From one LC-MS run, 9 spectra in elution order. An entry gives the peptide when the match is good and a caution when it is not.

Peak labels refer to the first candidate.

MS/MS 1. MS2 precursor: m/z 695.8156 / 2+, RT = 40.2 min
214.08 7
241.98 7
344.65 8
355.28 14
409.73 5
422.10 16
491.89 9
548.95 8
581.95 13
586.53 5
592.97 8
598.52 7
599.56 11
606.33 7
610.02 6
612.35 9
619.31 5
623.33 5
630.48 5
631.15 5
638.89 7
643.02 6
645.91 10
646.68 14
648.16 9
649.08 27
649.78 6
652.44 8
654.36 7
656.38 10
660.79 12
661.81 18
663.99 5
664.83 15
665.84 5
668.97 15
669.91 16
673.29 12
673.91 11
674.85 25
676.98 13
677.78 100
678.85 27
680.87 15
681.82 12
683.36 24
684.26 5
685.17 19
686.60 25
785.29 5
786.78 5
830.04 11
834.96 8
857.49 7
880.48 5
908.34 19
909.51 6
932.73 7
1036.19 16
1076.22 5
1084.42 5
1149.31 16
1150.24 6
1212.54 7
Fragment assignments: 422.10 [y3 +DKC(cam)] | 908.34 [y7] | 1036.19 [y8 +Q] | 1149.31 [y9 +I] | 241.98 [b2 +(cam)-LA] | 355.28 [b3 +I] | 612.35 [b5 +QE] | 1084.42 [b9] | 1212.54 [b10 +K] | 648.16 [y5-17] | 214.08 [a2] | 686.60 [parent-18^2] | 909.51 [y7+i] | 1150.24 [y9+i]
Leading candidate: (cam)-LAIQENNEDKC(cam) (likely, 70%) or none of these (unlikely, 30%)

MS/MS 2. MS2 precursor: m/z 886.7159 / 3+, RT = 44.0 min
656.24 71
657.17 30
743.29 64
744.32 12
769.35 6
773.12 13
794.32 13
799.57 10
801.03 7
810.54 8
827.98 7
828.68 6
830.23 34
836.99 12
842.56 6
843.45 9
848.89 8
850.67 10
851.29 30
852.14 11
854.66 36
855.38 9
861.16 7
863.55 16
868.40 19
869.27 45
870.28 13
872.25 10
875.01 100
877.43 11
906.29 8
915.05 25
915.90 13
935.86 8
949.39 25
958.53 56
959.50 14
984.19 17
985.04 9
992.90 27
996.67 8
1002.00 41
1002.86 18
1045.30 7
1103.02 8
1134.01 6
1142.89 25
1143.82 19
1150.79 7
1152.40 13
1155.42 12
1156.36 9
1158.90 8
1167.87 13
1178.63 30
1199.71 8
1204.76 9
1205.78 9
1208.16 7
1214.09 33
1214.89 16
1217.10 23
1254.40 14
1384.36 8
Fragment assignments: 656.24 [y7] | 743.29 [y8 +S] | 830.23 [y9 +S] | 1045.30 [y12 +SAG] | 854.66 [y26^3] | 1155.42 [b11] | 1254.40 [b12 +V] | 851.29 [b16^2] | 915.05 [b18^2 +AG] | 1002.00 [b20^2 +SS] | 1142.89 [b23^2 +PNA] | 1178.63 [b24^2 +A] | 1214.09 [b25^2 +A] | 877.43 [b17-18^2] | 949.39 [b19-18^2] | 992.90 [b20-18^2] | 1134.01 [b23-18^2] | 958.53 [b19^2 or y11] | 657.17 [y7+i] | 744.32 [y8+i] | 1156.36 [b11+i]
Leading candidate: N(-nh3)GEDAEEKEAVVEDDSAGSSPNAAAGR (unlikely, 30%) or none of these (likely, 70%)

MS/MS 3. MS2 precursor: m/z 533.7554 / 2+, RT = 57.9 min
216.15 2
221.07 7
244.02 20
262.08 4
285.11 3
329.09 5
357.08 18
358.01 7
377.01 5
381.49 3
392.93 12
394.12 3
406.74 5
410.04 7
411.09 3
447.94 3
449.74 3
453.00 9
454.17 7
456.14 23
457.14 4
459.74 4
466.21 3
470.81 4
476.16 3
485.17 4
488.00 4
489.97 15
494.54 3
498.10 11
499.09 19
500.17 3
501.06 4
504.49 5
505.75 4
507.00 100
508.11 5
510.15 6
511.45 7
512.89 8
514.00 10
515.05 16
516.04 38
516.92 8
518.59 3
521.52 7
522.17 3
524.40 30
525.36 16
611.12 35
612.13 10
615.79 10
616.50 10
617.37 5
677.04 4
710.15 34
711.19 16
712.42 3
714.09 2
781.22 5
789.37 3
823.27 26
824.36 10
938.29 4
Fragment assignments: 262.08 [y2 +DK] | 377.01 [y3 +D] | 611.12 [y5 +SF] | 710.15 [y6 +V] | 823.27 [y7 +I] | 938.29 [y8 +D] | 244.02 [b2 +(cam)-AD] | 357.08 [b3 +I] | 456.14 [b4 +V] | 216.15 [a2] | 329.09 [a3] | 457.14 [b4+i] | 612.13 [y5+i] | 711.19 [y6+i] | 824.36 [y7+i]
Leading candidate: (cam)-ADIVSFDDK (likely, 75%) or none of these (unlikely, 25%)

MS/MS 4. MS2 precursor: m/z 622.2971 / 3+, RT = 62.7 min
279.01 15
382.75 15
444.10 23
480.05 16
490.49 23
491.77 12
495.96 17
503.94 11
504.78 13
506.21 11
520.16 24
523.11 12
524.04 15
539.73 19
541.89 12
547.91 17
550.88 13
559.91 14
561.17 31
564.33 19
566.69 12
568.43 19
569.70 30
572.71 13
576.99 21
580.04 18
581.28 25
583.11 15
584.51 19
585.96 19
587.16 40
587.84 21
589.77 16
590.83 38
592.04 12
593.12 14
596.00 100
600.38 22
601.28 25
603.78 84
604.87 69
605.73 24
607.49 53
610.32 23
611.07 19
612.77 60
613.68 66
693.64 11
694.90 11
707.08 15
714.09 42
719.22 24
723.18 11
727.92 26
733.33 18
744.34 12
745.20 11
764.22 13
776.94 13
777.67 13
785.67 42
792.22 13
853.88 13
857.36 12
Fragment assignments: 581.28 [y5] | 744.34 [y6 +Y] | 857.36 [y7 +L] | 580.04 [y10^2 +GPF] | 785.67 [y13^2 +NC(cam)H] | 853.88 [y14^2 +H] | 764.22 [b6] | 382.75 [b6^2] | 504.78 [b8^2 +PF] | 561.17 [b9^2 +L] | 693.64 [b11^2 +YT]
Leading candidate: (cam)-THNC(cam)HGPFLYTSVFK (probable, 85%) or none of these (unlikely, 15%)
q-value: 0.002

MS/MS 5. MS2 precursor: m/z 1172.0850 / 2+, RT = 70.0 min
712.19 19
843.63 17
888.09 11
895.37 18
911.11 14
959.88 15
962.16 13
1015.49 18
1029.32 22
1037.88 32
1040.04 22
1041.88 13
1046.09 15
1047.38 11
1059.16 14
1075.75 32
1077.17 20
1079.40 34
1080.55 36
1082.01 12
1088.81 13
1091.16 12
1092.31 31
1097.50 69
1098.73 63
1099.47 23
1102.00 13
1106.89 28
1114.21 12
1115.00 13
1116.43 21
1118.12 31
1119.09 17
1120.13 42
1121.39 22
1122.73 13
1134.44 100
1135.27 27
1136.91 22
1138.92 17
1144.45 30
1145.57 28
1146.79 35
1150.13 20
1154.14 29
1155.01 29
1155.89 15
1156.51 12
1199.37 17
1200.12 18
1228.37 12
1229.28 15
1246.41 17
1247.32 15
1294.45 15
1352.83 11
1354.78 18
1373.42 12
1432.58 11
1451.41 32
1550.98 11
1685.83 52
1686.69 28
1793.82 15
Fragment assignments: 1097.50 [y10] | 1432.58 [y13 +AYT] | 1685.83 [y16 +PGV] | 843.63 [y16^2] | 1029.32 [y20^2] | 1079.40 [y21^2 +T] | 1115.00 [y22^2 +A] | 1246.41 [b13] | 1080.55 [y10-17] | 1228.37 [b13-18] | 1247.32 [b13+i] | 1686.69 [y16+i]
Leading candidate: NATN(deam)GAQPGVAYTPPPNLAPYTK (unlikely, 30%) or none of these (likely, 70%)

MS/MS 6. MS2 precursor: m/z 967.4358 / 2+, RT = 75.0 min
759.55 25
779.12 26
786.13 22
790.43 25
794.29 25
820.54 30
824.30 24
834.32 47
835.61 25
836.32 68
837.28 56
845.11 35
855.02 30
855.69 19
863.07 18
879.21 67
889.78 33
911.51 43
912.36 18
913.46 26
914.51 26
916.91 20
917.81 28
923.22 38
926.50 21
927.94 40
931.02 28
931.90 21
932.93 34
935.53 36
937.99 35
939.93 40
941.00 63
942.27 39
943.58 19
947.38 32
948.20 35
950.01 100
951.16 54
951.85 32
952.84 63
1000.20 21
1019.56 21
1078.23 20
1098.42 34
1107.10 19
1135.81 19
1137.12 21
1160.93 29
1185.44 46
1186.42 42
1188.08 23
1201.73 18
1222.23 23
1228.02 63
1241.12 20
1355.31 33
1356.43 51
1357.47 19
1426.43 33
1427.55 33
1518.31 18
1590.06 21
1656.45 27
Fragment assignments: 836.32 [y8] | 1185.44 [y11 +DYA] | 1426.43 [y14 +AGL] | 1098.42 [b10] | 1186.42 [y11+i] | 1427.55 [y14+i]
Leading candidate: AC(cam)IYAGLDYAGSN(deam)AEVMK (probable, 90%)
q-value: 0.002

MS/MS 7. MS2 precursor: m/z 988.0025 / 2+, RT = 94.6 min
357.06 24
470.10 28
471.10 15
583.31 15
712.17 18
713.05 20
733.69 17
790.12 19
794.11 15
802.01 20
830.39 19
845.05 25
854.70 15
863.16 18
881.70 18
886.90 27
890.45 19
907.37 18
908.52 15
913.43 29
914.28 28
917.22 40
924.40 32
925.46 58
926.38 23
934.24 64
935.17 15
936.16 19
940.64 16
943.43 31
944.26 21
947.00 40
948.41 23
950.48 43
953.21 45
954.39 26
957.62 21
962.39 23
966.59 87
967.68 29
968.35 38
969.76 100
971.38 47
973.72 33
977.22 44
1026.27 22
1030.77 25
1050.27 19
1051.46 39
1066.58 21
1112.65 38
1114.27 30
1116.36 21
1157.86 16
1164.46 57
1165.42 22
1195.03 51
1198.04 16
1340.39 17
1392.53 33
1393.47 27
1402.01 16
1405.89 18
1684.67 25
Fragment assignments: 790.12 [y8] | 953.21 [y9 +Y] | 1050.27 [y10 +P] | 1164.46 [y11 +N] | 1392.53 [y13 +EV] | 357.06 [b3 +(cam)-DAL] | 470.10 [b4 +L] | 583.31 [b5 +I] | 712.17 [b6 +E] | 925.46 [b8 +VN] | 1684.67 [b15] | 907.37 [b8-18] | 926.38 [b8+i] | 954.39 [y9+i] | 1165.42 [y11+i] | 1393.47 [y13+i]
Leading candidate: (cam)-DALLIEVNPYAEDAISGK (likely, 75%) or none of these (unlikely, 25%)

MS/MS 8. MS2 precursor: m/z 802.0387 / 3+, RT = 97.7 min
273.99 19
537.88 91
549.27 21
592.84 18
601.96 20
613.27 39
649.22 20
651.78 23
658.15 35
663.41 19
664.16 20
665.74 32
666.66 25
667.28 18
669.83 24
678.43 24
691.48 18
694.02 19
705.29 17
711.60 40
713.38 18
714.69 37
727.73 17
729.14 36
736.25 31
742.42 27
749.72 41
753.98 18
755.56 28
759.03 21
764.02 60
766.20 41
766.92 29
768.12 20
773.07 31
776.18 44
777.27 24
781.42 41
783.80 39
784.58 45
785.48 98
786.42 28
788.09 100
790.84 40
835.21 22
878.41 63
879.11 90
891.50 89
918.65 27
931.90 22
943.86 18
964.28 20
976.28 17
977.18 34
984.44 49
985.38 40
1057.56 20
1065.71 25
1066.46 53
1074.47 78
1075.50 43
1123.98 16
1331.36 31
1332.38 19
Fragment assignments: 663.41 [y5] | 878.41 [y7 +NT] | 977.18 [y8 +V] | 1074.47 [y9 +P] | 537.88 [y9^2] | 601.96 [y10^2 +E] | 667.28 [y11^2 +E] | 766.20 [y13^2 +VV] | 891.50 [y15^2 +ND(na)] | 984.44 [y16^2 +W] | 1066.46 [y17^2 +Y] | 1123.98 [y18^2 +D] | 273.99 [b3 +TGD] | 665.74 [b11^2] | 714.69 [b12^2 +P] | 705.29 [b12-18^2] | 764.02 [b13^2 or y6] | 1075.50 [y9+i]
Leading candidate: TGDYWNDVVEEPVNTDLFLR and a sodium ion in place of a proton (+21.982 Da), position not fixed by the fragments (probable, 90%)

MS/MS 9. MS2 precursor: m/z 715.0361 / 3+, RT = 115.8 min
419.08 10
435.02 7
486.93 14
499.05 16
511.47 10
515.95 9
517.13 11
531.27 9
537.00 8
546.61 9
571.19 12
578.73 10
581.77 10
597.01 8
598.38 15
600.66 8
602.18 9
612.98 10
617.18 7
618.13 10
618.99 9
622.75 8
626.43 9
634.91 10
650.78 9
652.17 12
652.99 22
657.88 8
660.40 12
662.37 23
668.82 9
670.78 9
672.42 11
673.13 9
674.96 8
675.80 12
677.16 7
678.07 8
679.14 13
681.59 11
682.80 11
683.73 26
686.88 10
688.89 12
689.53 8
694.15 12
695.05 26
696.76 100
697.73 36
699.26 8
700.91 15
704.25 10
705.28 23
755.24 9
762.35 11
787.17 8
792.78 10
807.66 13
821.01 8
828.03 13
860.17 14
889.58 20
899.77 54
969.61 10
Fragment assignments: 531.27 [y4] | 689.53 [y6 +AS] | 699.26 [b8] | 670.78 [b14^2] | 899.77 [y17^2 or b18^2]
Leading candidate: DTGAPAVSDGILWGLASWGLR isolated at M+1 (possible, 45%) or none of these (possible, 55%)

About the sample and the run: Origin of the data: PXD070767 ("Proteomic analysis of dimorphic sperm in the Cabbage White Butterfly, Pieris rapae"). The sample was taken from Pieris rapae rapae. Sperm from ejaculatory duct separated by panning in PBS with protease inhibitor, pelleted; tryptic peptides on 50 cm PepMap C18, 240 min gradient, Orbitrap Fusion Lumos DDA positive mode, CID MS2; label-free quantification in Proteome Discoverer 2.4. Experimental condition: health: wild-caught adult male. Proteolysis was carried out with trypsin. The mass spectrometer used was Orbitrap Fusion Lumos, with CID as the fragmentation method. Fragment masses are of low resolution, good to about 0.5 m/z.